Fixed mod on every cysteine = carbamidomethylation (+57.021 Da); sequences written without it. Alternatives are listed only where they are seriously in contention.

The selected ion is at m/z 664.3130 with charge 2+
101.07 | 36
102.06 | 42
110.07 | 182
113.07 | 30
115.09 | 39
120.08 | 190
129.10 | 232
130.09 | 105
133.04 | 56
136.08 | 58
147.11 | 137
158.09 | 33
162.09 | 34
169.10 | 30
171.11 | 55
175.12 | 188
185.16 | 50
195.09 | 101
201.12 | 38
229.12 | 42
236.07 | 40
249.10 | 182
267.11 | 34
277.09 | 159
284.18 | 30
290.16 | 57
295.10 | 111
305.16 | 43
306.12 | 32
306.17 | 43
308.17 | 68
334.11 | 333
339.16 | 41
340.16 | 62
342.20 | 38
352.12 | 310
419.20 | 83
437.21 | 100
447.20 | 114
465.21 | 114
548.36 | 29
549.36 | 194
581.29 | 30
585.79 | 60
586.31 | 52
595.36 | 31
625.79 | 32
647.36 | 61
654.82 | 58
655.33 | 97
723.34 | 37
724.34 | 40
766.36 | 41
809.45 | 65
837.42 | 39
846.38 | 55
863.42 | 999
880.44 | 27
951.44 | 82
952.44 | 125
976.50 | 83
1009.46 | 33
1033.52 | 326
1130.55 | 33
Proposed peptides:
* (ac)-DHGLPGYNAWR [moderate]
Precursor neutral mass: 1326.611 Da
Peaks accounted for: imm H 110.07; imm Y 136.08; y1-NH3 158.09; int GL 171.11; y1 175.12; int HG 195.09; a2 267.11; b2-H2O 277.09; b2 295.10; int HGL 308.17; b3-H2O 334.11; b3 352.12; a4 437.21; b4-H2O 447.20; b4 465.21; y10++ 585.79; y6 766.36; y7-NH3 846.38; y7 863.42; y8 976.50; y9 1033.52

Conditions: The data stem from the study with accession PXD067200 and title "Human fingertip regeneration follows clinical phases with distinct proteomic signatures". Sample species: Homo sapiens. Sample conditions: material: wound fluid; clinical group: fingertip amputation wound; treatment: silicone finger cap. The peptides result from digestion with trypsin. The instrument was Q Exactive HF.